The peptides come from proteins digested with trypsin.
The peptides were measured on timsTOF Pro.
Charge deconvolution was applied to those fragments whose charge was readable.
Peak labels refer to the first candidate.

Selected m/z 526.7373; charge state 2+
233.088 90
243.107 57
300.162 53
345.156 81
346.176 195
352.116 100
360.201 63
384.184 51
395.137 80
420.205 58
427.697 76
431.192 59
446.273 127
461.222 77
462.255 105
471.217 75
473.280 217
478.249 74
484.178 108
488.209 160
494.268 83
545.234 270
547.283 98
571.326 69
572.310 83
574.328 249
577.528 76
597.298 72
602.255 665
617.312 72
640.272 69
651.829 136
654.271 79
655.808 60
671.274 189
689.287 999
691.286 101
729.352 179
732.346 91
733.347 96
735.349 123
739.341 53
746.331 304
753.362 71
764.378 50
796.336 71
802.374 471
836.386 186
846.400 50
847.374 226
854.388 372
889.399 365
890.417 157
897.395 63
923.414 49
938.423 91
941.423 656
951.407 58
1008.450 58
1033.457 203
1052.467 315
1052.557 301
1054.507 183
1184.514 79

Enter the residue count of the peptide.
Number of residues: 11.

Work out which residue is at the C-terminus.
Histidine, written H.

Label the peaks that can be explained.
y(2) +SH: 243.107
y(4) +TS: 431.192
y(5) +G: 488.209
y(6) +G: 545.234
y(7) +G: 602.255
y(8) +S: 689.287
y(9) +L: 802.374
y(10) +S: 889.399
b(10): 897.395
y(8)-H2O: 671.274
b(2)-H2O: 233.088
b(3)-H2O: 346.176
parent: 1052.467

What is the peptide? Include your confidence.
YSLSGGGTSSH, probability 0.99

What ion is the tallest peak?
At m/z 689.287 the ion is y(8), which denotes the last 8 residues (SGGGTSSH), charge 1+.

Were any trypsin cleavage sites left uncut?
No missed cleavages.

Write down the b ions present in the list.
b10.

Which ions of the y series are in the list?
y2, y4, y5, y6, y7, y8, y9 and y10.